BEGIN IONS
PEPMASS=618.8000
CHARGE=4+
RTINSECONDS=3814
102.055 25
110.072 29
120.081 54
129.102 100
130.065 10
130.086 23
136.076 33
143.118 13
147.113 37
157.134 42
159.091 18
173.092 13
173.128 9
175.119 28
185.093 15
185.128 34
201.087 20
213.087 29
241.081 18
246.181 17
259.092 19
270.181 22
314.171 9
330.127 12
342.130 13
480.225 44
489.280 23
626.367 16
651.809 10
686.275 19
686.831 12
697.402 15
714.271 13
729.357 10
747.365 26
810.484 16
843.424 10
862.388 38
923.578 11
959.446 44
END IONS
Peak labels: y1-H2O 129.102, y8 959.446, y8^2+ 480.225, a2 157.134, y7 862.388, y1 147.113, b2 185.128, y6 747.365, imm E 102.055, y1-NH3 130.086, y4 489.280, imm W 159.091, y2 246.181, int(PDE) 342.130, int(PDEEGW) 714.271, int(AEE) 330.127, y6-H2O 729.357, b3 314.171
Plausible peptides: {"IAEEEAKAKEEEGVPDEEGWVK": "fairly confident"}
Chemical formula: C107H166N26O41
Backbone bonds with an ion: 8 of 21
Neutral mass: 2471.171 Da
Residues whose order the peaks leave open: I1-A2, E4-V14, G19-W20

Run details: Biological source: Homo sapiens. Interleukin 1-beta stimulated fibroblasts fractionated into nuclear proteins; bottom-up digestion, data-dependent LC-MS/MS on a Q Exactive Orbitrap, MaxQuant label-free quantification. Sample details: material: fibroblast cells; treatment: interleukin 1-beta; extract: nuclear protein fraction; method: data-dependent LC-MS/MS, Q Exactive, label-free. Protease used: trypsin. The peptide ions were fragmented by HCD.